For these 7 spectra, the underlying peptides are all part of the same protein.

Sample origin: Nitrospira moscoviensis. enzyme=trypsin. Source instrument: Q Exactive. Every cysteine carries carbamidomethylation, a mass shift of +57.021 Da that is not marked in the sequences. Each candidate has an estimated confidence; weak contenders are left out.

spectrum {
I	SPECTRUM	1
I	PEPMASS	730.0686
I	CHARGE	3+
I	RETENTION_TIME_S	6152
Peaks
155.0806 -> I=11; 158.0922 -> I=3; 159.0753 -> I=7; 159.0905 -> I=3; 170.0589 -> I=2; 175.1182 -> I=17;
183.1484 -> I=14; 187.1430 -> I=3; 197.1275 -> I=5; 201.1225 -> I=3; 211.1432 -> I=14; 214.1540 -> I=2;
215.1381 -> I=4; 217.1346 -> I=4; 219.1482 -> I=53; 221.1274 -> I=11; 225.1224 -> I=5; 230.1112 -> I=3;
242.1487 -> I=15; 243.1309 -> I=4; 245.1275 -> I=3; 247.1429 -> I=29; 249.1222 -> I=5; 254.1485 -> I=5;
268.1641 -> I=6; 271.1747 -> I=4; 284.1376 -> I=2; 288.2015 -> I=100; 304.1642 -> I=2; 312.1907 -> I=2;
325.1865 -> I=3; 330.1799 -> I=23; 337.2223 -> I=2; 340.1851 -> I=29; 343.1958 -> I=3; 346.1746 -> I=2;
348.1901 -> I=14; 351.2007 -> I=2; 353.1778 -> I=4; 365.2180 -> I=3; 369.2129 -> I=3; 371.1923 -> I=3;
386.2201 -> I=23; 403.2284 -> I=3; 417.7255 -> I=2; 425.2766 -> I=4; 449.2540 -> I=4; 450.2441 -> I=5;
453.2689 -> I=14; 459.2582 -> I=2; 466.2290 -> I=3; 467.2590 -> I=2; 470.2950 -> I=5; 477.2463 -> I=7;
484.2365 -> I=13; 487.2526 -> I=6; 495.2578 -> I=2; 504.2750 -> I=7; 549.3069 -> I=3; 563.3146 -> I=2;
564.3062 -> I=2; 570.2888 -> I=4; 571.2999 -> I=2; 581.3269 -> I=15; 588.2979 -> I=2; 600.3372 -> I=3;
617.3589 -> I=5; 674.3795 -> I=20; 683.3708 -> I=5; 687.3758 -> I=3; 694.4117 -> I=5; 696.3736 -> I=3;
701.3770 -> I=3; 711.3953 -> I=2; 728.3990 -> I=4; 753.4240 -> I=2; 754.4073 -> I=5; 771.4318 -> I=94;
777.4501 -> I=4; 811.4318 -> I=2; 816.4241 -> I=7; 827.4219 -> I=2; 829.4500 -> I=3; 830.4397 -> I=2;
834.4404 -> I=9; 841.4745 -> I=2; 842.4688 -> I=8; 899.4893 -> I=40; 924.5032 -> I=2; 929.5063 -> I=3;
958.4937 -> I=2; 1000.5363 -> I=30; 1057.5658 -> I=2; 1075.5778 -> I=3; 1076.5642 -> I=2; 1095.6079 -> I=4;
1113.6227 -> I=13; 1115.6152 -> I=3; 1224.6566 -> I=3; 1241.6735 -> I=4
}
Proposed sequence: FVTFPLELQLTGAPGLTDIR [99%]
Peak assignments:
288.2015: y2
771.4318: y7
219.1482: a2
899.4893: y9
1000.5363: y10
340.1851: int PLE
247.1429: b2
330.1799: b3-H2O
386.2201: y7^2
674.3795: y6
175.1182: y1
581.3269: int PLELQ
242.1487: int LQ
453.2689: int PLEL
348.1901: b3
183.1484: int PL-CO
211.1432: int PL
484.2365: int PGLTD
1113.6227: y11
155.0806: int PG
221.1274: int TF-CO
834.4404: b7
842.4688: y8
159.0753: int TG
504.2750: y4
477.2463: b4-H2O
816.4241: b7-H2O
487.2526: y4-NH3
268.1641: int PGL
617.3589: y5
225.1224: int LE-H2O
197.1275: int LT-H2O
694.4117: int PLELQL
249.1222: int TF
450.2441: y9^2
754.4073: y7-NH3
1241.6735: y12
215.1381: int LT
243.1309: int LE
217.1346: int FP-CO
1095.6079: y11-H2O
271.1747: y2-NH3
353.1778: int ELQ-H2O
600.3372: y5-NH3
230.1112: int TGA
371.1923: int ELQ
325.1865: int QLT-H2O
403.2284: y3
1075.5778: b9
201.1225: int VT
187.1430: int LT-CO
369.2129: int PGLT
1224.6566: y12-NH3
245.1275: int FP
343.1958: int QLT
929.5063: b8-H2O
158.0922: y1-NH3
214.1540: int LQ-CO
495.2578: b4
346.1746: int TFP
753.4240: y7-H2O
1057.5658: b9-H2O
459.2582: int TFPL

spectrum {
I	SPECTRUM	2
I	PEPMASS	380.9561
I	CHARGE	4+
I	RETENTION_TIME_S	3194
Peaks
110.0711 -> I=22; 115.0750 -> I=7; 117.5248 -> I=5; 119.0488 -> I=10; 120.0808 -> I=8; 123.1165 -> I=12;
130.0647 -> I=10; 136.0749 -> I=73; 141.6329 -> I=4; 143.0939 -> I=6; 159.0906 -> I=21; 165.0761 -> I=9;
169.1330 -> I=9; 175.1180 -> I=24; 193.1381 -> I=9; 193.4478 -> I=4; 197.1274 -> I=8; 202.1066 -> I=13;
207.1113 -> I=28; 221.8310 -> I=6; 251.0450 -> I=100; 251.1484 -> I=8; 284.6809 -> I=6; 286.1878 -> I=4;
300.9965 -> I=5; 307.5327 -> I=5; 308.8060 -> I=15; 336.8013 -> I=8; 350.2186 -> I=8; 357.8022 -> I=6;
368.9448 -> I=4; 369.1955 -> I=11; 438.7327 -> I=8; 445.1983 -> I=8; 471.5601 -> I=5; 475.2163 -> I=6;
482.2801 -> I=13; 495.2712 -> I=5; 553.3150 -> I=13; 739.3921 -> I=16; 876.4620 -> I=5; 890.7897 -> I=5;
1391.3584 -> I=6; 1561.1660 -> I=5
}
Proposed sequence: AYTPVLHWALGHR [99%]
Peak assignments:
136.0749: Y immonium
207.1113: a2
175.1180: y1
110.0711: H immonium
159.0906: W immonium
739.3921: y6
553.3150: y5
482.2801: y4
369.1955: y3
169.1330: int PV-CO
251.1484: int LH
197.1274: int PV
438.7327: y7^2
350.2186: int VLH
495.2712: y8^2
876.4620: y7

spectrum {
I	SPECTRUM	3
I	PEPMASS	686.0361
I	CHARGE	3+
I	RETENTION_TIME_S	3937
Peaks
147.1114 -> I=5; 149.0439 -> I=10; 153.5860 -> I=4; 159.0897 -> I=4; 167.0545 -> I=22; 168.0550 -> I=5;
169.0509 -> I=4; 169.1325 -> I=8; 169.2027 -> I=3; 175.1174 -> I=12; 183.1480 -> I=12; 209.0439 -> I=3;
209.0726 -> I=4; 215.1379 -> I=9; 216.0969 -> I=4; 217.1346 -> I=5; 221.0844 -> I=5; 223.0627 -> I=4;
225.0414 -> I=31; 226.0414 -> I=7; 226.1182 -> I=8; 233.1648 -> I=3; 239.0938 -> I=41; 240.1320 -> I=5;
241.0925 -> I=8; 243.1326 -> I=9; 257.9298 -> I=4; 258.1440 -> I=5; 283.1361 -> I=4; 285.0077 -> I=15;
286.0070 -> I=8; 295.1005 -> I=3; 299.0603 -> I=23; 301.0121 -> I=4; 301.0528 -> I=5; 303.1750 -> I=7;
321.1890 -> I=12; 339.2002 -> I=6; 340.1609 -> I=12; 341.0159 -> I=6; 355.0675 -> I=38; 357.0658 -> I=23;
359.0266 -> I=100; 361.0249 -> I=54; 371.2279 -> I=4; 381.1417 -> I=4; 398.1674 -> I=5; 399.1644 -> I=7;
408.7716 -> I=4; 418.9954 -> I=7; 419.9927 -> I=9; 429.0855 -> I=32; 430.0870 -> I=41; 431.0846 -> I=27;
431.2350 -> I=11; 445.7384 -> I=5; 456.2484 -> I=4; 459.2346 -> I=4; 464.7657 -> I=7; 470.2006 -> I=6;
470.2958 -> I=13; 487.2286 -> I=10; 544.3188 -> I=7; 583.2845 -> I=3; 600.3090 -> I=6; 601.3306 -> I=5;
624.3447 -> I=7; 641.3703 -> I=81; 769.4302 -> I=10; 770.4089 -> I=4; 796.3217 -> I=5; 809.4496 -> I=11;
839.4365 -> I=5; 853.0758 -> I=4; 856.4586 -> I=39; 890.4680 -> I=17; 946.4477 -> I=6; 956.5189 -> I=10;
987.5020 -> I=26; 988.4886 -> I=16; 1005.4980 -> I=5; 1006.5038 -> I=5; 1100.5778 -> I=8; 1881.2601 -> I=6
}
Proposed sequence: IEKVPGANFLMSQPIQQR [99%]
Peak assignments:
641.3703: y5
856.4586: y7
987.5020: y8
470.2958: b4
175.1174: y1
340.1609: int PGAN
321.1890: y5^2
809.4496: b8
431.2350: y3
487.2286: int PGANF
769.4302: y6
956.5189: b9
215.1379: a2
243.1326: b2
1100.5778: y9
226.1182: int PGA
303.1750: y2
624.3447: y5-NH3
544.3188: y4
339.2002: b7-H2O^2
600.3090: int PGANFL
839.4365: y7-NH3
371.2279: b3

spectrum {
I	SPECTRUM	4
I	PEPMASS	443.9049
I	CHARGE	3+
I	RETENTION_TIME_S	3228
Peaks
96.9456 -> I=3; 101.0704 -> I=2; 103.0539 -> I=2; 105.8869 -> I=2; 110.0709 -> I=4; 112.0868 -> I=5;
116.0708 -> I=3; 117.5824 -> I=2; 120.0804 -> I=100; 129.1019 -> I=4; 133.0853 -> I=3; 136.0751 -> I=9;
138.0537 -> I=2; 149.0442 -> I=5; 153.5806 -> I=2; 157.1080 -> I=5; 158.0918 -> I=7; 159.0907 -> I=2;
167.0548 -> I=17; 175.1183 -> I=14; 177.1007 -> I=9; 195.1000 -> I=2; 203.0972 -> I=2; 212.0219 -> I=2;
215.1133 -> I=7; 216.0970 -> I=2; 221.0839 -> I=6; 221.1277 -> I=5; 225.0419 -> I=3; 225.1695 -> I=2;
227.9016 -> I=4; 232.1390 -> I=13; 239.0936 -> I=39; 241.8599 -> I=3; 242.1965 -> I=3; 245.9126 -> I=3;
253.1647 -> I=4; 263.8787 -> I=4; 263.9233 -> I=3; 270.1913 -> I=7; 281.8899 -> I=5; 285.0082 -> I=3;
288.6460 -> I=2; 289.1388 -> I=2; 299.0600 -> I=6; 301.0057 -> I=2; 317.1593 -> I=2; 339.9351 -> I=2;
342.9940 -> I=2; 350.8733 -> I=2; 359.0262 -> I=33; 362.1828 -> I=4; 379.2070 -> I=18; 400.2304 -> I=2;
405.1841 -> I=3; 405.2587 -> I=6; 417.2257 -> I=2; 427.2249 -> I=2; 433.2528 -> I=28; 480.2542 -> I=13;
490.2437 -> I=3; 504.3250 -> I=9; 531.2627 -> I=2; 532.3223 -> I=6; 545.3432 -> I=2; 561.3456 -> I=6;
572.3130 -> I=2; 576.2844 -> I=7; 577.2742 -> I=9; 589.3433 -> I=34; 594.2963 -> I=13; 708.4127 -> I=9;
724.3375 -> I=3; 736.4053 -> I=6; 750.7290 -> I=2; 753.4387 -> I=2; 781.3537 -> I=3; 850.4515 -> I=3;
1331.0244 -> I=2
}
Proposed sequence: RIYVGFNTFGR [99%]
Peak assignments:
120.0804: F immonium
589.3433: b5
433.2528: b3
379.2070: y3
175.1183: y1
480.2542: y4
232.1390: y2
594.2963: y5
504.3250: a4
708.4127: a6
136.0751: Y immonium
577.2742: y5-NH3
270.1913: b2
576.2844: y5-H2O
158.0918: y1-NH3
215.1133: y2-NH3
532.3223: b4
736.4053: b6
405.2587: a3
561.3456: a5
112.0868: R-NH3 immonium
157.1080: y1-H2O
362.1828: y3-NH3
253.1647: b2-NH3
242.1965: a2
781.3537: y7-NH3
850.4515: b7
724.3375: y6-NH3
288.6460: y5-H2O^2
216.0970: int NT
289.1388: y5-NH3^2
572.3130: b5-NH3

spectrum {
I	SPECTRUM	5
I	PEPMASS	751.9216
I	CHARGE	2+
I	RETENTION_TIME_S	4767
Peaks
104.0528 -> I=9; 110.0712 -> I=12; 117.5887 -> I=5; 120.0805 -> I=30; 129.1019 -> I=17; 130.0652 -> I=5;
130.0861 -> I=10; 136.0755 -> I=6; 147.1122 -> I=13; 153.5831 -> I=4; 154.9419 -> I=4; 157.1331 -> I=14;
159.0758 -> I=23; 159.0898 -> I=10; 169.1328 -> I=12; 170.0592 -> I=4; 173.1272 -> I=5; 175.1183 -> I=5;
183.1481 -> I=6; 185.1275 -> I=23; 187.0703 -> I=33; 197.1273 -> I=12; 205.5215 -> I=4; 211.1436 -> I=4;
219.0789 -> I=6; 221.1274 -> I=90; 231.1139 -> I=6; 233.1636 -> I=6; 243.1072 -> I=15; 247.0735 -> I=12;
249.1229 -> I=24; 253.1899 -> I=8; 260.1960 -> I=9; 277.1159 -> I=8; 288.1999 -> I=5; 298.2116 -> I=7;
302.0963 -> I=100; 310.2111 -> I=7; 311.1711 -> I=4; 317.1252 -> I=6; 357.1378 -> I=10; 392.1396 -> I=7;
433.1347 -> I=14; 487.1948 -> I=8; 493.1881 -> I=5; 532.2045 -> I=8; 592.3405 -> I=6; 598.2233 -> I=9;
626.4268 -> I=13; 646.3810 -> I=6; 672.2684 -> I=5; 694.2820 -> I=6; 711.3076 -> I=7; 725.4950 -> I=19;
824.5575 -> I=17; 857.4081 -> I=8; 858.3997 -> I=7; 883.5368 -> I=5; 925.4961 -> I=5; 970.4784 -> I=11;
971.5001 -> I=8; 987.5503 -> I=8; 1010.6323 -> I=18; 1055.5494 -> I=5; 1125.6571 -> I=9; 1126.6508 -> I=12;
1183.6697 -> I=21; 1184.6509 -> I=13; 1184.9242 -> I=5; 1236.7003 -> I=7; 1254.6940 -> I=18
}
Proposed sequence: TFEDWVVRPLLK [99%]
Peak assignments:
221.1274: a2
120.0805: F immonium
249.1229: b2
725.4950: y6
1010.6323: y8
1254.6940: y10
824.5575: y7
129.1019: y1-H2O
147.1122: y1
626.4268: y5
1126.6508: y9 M+1
130.0861: y1-NH3
159.0898: W immonium
1125.6571: y9
260.1960: y2
1236.7003: y10-H2O
392.1396: int FED
231.1139: b2-H2O
493.1881: b4
Probably mixed in: LAILTECVGLPVNQVTELRK/3 at m/z 751.76, with b2 185.1275, b3 298.2116, y5 646.3810, y8 987.5503, y10 1183.6697

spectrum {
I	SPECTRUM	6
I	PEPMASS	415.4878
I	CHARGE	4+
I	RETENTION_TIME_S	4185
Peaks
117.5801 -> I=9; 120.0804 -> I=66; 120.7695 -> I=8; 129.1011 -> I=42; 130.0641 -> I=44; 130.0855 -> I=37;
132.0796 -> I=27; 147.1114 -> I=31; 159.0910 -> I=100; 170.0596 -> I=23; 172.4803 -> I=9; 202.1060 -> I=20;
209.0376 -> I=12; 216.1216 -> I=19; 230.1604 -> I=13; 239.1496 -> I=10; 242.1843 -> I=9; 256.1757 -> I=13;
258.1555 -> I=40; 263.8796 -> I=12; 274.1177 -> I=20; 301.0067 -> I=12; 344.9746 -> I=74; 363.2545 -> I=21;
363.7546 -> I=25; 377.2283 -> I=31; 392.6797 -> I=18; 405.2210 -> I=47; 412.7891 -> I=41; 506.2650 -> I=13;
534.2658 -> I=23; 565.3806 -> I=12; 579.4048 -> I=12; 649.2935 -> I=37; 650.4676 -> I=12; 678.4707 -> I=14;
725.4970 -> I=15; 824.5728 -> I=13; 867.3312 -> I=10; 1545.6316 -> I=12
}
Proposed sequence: RTFEDWVVRPLLK [99%]
Peak assignments:
159.0910: W immonium
120.0804: F immonium
405.2210: b3
129.1011: y1-H2O
412.7891: y7^2
258.1555: b2
130.0855: y1-NH3
649.2935: b5
147.1114: y1
377.2283: a3
534.2658: b4
363.2545: y6^2
725.4970: y6
256.1757: int VR
824.5728: y7
230.1604: a2
242.1843: y2-H2O

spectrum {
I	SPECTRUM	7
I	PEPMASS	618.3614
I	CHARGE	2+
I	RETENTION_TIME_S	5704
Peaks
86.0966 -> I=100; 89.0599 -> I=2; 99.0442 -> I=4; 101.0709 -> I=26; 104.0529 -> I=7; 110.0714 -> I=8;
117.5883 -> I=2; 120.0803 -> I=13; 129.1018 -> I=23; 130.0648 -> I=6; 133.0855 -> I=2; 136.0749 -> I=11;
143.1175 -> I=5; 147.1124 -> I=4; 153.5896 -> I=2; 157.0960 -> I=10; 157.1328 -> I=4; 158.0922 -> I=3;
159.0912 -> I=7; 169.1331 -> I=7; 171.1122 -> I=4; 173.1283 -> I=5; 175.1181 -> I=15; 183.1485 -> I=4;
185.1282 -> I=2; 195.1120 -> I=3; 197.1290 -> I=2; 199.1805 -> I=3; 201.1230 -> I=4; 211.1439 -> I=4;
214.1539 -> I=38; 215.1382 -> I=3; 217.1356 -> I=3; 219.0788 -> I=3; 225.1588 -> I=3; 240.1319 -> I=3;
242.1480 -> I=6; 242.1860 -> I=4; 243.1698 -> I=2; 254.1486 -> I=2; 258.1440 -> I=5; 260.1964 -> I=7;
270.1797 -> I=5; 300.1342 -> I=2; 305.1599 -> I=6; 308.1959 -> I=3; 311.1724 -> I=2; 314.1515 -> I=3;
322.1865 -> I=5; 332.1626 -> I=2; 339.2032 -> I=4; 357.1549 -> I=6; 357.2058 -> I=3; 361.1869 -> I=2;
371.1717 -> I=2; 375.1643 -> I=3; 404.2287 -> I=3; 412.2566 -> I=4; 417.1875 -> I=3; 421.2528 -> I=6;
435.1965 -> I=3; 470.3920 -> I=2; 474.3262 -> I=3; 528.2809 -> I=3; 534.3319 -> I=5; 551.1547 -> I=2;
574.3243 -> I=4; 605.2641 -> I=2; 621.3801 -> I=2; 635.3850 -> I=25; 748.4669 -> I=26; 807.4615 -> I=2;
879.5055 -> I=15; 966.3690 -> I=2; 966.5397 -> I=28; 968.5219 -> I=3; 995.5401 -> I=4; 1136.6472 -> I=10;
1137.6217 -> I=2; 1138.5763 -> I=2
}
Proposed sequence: VGLSMITLVFR [99%]
Peak assignments:
86.0966: L/I immonium
966.5397: y8
748.4669: y6
635.3850: y5
129.1018: a2
879.5055: y7
175.1181: y1
120.0803: F immonium
157.0960: b2
1136.6472: y10
104.0529: M immonium
421.2528: y3
305.1599: y2-NH3
270.1797: b3
143.1175: int GL-CO
258.1440: int GLS
173.1283: int LS-CO
534.3319: y4
322.1865: y2
171.1122: int GL
201.1230: int LS
339.2032: b4-H2O
242.1860: a3
219.0788: int SM
314.1515: int LSM-H2O
215.1382: int IT
158.0922: y1-NH3
240.1319: int GLS-H2O
404.2287: y3-NH3
332.1626: int LSM
197.1290: int IT-H2O

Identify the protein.
Cation efflux system protein CzcA (czcA, A0A0K2GDU9).

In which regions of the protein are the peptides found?
FVTFPLELQLTGAPGLTDIR (63-82), VGLSMITLVFR (87-97), RTFEDWVVRPLLK (164-176), TFEDWVVRPLLK (165-176), AYTPVLHWALGHR (523-535), IEKVPGANFLMSQPIQQR (652-669), RIYVGFNTFGR (821-831).

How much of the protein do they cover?
In residues: 86 of 1055, or 8%.